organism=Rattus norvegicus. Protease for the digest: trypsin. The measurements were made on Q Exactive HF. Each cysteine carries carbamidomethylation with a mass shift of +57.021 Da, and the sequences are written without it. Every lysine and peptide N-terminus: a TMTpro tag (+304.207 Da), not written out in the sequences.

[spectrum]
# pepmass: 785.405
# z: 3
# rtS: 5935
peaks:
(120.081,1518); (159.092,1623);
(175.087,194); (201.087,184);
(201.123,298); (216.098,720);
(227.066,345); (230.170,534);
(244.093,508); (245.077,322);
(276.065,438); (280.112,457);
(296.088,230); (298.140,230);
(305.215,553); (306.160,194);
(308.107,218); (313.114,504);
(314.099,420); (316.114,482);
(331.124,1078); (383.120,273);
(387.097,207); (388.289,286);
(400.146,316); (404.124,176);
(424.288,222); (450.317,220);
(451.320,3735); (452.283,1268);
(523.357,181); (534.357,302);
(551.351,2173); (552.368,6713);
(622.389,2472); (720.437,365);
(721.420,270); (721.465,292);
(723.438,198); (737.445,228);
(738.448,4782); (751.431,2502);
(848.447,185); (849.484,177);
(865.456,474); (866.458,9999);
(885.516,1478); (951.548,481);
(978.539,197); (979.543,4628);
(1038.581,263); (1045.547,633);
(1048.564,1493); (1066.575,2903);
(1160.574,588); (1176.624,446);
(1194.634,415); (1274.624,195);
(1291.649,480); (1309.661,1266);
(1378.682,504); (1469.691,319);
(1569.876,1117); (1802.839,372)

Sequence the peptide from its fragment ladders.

The 3+ precursor at m/z 785.405 corresponds to a neutral mass of 2353.193 Da.

y ladder from the C-terminus, baseline water + proton = 19.018:
y1 451.320: +432.302 = K(+304.21)
y2 552.368: +101.048 = T
y3 738.448: +186.080 = W
y4 885.516: +147.068 = F
y5 1045.547: +160.031 = C(+57.02)
y6 1160.574: +115.027 = D
Between the last y ion and the whole peptide (MH+): 1193.63 = a stretch that the mass alone does not identify

b ladder, starting at 1.007 for a proton, read from the N-terminus:
b1 452.283: +451.276 = F with the terminal +304.21
b2 551.351: +99.068 = V
b3 622.389: +71.038 = A
b4 751.431: +129.042 = E
b5 866.458: +115.027 = D
b6 979.543: +113.085 = L/I
b7 1066.575: +87.032 = S
b8 1194.634: +128.059 = Q
b9 1309.661: +115.027 = D
b10 1469.691: +160.030 = C(+57.02)
b12 1802.839: +333.148 = a mass that would fit F + W
From: last b ion; to: whole peptide (MH+ - H2O); difference: 533.35 = a mass that would fit K(+304.21) + T

The spectrum matches FVAEDLSQDCFWTK, whose calculated mass is 2353.191 Da. The ladders do not distinguish L from I.

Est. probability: 0.99
Fragment matches: 120.081: imm(F), 159.092: imm(W), 201.087: int. AE, 201.123: int. LS, 216.098: int. SQ, 227.066: int. ED-H2O, 244.093: int. QD, 245.077: int. ED, 276.065: int. DC, 280.112: int. CF-CO, 305.215: tag ion, 308.107: int. CF, 313.114: int. SQD-H2O, 316.114: int. AED, 331.124: int. SQD, 404.124: int. QDC, 424.288: a1, 451.320: y1, 452.283: b1, 523.357: a2, 534.357: y2-H2O, 551.351: b2, 552.368: y2, 622.389: b3, 720.437: y3-H2O, 721.420: y3-NH3, 723.438: a4, 738.448: y3, 751.431: b4, 848.447: b5-H2O, 866.458: b5, 885.516: y4, 951.548: a6, 979.543: b6, 1038.581: a7, 1045.547: y5, 1048.564: b7-H2O, 1066.575: b7, 1160.574: y6, 1176.624: b8-H2O, 1194.634: b8, 1291.649: b9-H2O, 1309.661: b9, 1469.691: b10, 1802.839: b12